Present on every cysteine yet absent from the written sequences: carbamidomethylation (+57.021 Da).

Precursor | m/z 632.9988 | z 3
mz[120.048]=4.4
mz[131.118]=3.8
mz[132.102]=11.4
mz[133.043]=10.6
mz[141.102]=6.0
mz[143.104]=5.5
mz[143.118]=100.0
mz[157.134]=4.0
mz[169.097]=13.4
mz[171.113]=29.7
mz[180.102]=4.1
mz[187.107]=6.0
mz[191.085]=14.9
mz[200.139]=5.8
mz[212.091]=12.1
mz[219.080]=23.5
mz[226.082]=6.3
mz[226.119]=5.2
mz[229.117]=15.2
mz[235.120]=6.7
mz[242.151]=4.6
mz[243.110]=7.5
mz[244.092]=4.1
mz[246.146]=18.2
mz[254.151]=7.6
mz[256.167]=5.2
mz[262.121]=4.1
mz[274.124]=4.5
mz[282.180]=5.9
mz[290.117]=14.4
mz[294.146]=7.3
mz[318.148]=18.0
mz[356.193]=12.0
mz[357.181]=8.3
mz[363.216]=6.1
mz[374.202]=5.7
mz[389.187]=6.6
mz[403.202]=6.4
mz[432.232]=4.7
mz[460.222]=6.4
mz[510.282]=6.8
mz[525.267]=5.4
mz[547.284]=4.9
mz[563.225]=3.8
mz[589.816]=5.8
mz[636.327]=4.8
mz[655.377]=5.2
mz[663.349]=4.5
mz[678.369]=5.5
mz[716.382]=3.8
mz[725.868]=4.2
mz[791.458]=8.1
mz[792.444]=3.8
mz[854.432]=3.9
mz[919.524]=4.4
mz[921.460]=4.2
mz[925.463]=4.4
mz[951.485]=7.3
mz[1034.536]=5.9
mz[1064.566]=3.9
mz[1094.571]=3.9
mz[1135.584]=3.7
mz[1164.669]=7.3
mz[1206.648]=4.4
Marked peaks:
* 132.102 = y1+
* 133.043 = imm C(cam)
* 141.102 = PA-CO internal
* 143.118 = a2+
* 169.097 = PA internal
* 171.113 = b2+
* 191.085 = M[+15.9949]A-CO internal
* 219.080 = M[+15.9949]A internal
* 229.117 = y2-NH3+
* 235.120 = PH internal
* 242.151 = IQ internal
* 243.110 = QN internal
* 246.146 = y2+
* 254.151 = b3-CH4SO+
* 256.167 = AAL internal
* 274.124 = LC internal
* 282.180 = PAI internal
* 290.117 = M[+15.9949]AA internal
* 318.148 = b3+
* 356.193 = y3-H2O+
* 357.181 = y3-NH3+
* 363.216 = PHK internal
* 374.202 = y3+
* 389.187 = b4+
* 403.202 = LM[+15.9949]AA internal
* 460.222 = b5+
* 510.282 = PHKF internal
* 655.377 = y6+
* 678.369 = PHKFPA internal
Peptide matches:
  GLM[+15.9949]AALCPHKFPAIQNL (99%)
Chemical formula: C85H137N23O22S2
Precursor error: -0.2 ppm
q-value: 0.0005
Source protein: Monocyte differentiation antigen CD14 (CD14, P08571)
Protein positions: 211-227
Taxon: Homo sapiens
Measured neutral mass: 1895.975 Da

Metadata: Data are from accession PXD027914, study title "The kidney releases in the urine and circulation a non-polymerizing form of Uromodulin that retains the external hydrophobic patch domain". The sample was taken from Homo sapiens. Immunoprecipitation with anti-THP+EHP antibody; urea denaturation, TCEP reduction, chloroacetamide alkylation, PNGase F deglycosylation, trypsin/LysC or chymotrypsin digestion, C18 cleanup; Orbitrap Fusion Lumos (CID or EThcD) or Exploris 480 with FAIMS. The sample: material: urine; method: Orbitrap Exploris 480, FAIMS 3 compensation voltages, 180 min gradient. The protease here was trypsin. MS2 fragmentation method: HCD.